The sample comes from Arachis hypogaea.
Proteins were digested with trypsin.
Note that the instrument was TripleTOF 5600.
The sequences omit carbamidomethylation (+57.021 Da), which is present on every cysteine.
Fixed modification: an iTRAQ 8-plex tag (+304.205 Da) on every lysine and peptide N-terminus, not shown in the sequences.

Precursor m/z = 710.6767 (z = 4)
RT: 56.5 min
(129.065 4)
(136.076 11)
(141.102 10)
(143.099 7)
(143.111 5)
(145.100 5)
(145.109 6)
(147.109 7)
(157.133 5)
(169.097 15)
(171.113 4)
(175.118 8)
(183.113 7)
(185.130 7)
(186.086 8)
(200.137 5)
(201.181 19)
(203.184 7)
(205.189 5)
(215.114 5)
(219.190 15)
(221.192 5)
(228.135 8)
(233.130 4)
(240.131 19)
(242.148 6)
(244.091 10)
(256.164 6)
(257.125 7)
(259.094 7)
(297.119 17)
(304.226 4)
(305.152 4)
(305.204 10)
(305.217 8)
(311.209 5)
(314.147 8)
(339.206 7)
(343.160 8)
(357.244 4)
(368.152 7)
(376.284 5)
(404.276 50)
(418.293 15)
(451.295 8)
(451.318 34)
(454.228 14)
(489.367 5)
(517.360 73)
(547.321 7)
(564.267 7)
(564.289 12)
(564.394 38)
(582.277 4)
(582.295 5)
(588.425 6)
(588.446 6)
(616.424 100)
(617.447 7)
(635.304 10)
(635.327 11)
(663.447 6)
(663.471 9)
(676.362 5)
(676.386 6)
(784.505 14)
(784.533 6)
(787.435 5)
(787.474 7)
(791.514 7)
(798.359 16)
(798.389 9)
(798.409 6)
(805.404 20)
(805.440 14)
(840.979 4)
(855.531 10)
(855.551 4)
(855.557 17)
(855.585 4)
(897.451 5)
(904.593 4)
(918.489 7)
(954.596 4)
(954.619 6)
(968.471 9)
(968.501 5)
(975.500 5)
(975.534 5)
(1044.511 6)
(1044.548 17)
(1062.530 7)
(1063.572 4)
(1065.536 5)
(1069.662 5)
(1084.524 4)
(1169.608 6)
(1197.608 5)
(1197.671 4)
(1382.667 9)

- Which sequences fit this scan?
  VLVPAAVDQVQGQALAALQVLK
Confidence: secure

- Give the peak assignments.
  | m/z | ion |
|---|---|
| 451.318 | y1 |
| 564.394 | y2 |
| 663.471 | y3 |
| 791.514 | y4 |
| 904.593 | y5 |
| 404.276 | b1 |
| 517.360 | b2 |
| 616.424 | b3 |
| 784.533 | b5 |
| 855.557 | b6 |
| 954.619 | b7 |
| 1069.662 | b8 |
| 376.284 | a1 |
| 489.367 | a2 |
| 588.446 | a3 |
| 240.131 | PAA internal |
| 242.148 | AAV internal |
| 256.164 | ALA internal |
| 343.160 | VDQ internal |
| 454.228 | PAAVD internal |